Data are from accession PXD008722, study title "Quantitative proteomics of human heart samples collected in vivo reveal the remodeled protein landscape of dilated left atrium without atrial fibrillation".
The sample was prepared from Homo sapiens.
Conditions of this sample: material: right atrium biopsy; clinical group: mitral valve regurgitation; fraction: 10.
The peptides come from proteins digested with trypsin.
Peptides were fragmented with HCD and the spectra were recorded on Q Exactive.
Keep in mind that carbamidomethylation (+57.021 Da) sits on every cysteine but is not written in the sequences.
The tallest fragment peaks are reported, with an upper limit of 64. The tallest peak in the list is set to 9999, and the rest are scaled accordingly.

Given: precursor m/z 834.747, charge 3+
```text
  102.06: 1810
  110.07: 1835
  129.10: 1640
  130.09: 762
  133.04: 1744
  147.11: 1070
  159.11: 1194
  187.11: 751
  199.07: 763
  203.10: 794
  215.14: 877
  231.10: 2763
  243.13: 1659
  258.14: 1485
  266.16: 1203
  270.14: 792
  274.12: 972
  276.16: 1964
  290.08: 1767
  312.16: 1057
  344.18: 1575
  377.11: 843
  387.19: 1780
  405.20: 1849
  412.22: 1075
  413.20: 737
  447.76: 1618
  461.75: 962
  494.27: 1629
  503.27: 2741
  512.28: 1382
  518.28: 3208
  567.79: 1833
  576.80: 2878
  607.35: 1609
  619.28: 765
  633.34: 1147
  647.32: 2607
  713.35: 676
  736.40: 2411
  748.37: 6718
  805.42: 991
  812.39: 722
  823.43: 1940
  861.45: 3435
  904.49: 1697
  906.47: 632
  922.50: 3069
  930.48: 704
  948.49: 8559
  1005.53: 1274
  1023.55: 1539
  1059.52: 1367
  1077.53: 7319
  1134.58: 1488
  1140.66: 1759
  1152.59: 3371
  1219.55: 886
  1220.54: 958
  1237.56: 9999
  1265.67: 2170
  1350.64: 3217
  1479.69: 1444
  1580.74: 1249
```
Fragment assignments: 102.06: imm E, 110.07: imm H, 129.10: y1-H2O, 130.09: y1-NH3, 133.04: imm C(cam), 147.11: y1, 159.11: int SV-CO, 187.11: int SV, 203.10: y3++, 215.14: int LT, 231.10: int TE, 243.13: int LE, 258.14: y2-H2O, 266.16: b2, 274.12: int LC, 276.16: y2, 290.08: int CE, 344.18: int TEL, 377.11: int CES, 387.19: y3-H2O, 405.20: y3, 412.22: b7++, 461.75: b8++, 494.27: b4, 503.27: b9-H2O++, 512.28: b9++, 518.28: y4, 567.79: b10-H2O++, 576.80: b10++, 607.35: b5, 619.28: y10++, 633.34: b11++, 647.32: y5, 713.35: b12++, 736.40: b6, 748.37: y6, 805.42: b7-H2O, 812.39: b14-H2O++, 823.43: b7, 861.45: y7, 904.49: b8-H2O, 922.50: b8, 930.48: y8-H2O, 948.49: y8, 1005.53: b9-H2O, 1023.55: b9, 1059.52: y9-H2O, 1077.53: y9, 1134.58: b10-H2O, 1152.59: b10, 1219.55: y10-H2O, 1220.54: y10-NH3, 1237.56: y10, 1265.67: b11, 1350.64: y11, 1479.69: y12, 1580.74: y13
Best hit: HKEVLESVTELCESLTELEEK
Chance of being right: 99%
Also possible: none in contention
Modified residues: only the fixed ones
Theoretical neutral mass: 2501.2207 Da
Intensity explained: 94%
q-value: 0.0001
Protein match: Coiled-coil domain-containing protein 141 (CCDC141, Q6ZP82)
Precursor neutral mass: 2501.219 Da